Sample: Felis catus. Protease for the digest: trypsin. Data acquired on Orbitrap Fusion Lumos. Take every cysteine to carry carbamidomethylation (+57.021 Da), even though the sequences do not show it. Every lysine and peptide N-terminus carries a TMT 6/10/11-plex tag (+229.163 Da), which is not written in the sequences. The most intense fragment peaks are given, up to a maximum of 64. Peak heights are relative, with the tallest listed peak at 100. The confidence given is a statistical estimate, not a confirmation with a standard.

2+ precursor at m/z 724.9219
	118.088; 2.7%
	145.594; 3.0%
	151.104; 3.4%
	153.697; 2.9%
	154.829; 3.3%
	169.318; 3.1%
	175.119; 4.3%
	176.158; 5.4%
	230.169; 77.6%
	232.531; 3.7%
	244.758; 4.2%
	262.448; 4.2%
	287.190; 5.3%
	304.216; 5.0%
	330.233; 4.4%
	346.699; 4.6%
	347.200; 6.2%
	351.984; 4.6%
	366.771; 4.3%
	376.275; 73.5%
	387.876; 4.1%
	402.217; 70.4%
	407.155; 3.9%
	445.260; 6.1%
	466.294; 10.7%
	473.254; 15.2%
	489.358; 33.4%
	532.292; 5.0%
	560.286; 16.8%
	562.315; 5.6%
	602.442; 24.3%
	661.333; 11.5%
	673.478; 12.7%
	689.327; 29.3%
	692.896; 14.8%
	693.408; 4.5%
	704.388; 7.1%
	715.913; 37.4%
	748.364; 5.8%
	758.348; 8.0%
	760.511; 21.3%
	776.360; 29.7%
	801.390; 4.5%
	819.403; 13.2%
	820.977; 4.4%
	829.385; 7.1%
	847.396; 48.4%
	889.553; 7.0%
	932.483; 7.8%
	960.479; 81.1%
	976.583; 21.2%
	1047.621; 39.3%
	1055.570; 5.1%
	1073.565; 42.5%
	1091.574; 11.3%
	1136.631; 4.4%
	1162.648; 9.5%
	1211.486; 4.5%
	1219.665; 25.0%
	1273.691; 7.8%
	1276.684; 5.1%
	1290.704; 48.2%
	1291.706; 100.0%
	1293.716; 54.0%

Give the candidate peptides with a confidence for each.
GDASESALLK
Estimated confidence: 99%

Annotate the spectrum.
230.169: whole tag; 287.190: b1; 376.275: y1; 402.217: b2; 445.260: a3; 473.254: b3; 489.358: y2; 532.292: a4; 560.286: b4; 602.442: y3; 661.333: a5; 673.478: y4; 689.327: b5; 715.913: precursor-H2O++; 748.364: a6; 758.348: b6-H2O; 760.511: y5; 776.360: b6; 819.403: a7; 829.385: b7-H2O; 847.396: b7; 889.553: y6; 932.483: a8; 960.479: b8; 976.583: y7; 1047.621: y8; 1073.565: b9; 1162.648: y9

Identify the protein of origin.
Sodium/potassium-transporting ATPase subunit alpha (ATP1A1, A0ABI8A2Q4), residues 479 to 488; it is shared, with other genes numbering 2.

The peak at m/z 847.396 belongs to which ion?
m/z 847.396 is b7: the first 7 residues (GDASESA), charge 1+.